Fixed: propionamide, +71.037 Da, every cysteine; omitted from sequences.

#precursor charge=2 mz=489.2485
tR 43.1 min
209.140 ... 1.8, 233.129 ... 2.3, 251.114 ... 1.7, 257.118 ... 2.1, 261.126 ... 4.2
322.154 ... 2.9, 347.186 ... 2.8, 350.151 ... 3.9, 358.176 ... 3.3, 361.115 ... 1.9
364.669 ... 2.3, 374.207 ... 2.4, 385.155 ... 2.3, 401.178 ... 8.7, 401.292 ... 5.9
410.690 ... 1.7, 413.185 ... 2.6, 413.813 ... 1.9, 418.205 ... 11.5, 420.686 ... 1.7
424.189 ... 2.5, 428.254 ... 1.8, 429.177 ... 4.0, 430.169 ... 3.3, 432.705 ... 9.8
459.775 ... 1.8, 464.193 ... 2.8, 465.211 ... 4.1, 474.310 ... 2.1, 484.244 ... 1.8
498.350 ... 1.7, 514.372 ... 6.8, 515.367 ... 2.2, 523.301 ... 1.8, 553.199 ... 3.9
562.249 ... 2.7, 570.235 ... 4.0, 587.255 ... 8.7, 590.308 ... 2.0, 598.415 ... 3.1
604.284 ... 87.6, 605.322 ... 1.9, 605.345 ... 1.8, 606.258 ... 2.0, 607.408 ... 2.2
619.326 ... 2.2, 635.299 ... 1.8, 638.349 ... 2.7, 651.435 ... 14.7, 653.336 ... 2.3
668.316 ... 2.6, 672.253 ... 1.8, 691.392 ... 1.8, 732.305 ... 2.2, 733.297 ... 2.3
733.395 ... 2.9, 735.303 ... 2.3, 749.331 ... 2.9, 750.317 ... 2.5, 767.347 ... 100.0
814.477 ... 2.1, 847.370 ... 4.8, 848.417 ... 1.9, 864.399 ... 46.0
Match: LPYWNER
Assignment confidence: 98%
Modifications: none
Chemical formula: C46H64N12O12
Monoisotopic mass: 976.4767 Da
Precursor mass error: +5.9 ppm
Bond coverage: 4 of 6
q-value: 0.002
Organism: Homo sapiens
Order not shown by the fragments: N5-R7
Annotated peaks: y5+ = 767.347; y4+ = 604.284; y6+ = 864.399; y3+ = 418.205; y6++ = 432.705; y4-NH3+ = 587.255; y3-NH3+ = 401.178; y6-NH3+ = 847.370; internal YW = 350.151; internal WNE = 430.169; y5-H2O+ = 749.331; internal YW-CO = 322.154; internal YWN = 464.193; y6-NH3++ = 424.189; y5-NH3+ = 750.317; b3+ = 374.207

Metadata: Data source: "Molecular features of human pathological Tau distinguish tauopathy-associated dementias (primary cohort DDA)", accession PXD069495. organism=Homo sapiens. Conditions of this sample: material: cerebral cortex; clinical group: Alzheimer disease; extract: sarkosyl-insoluble fraction. Cleavage enzyme: trypsin. Source instrument: timsTOF Pro.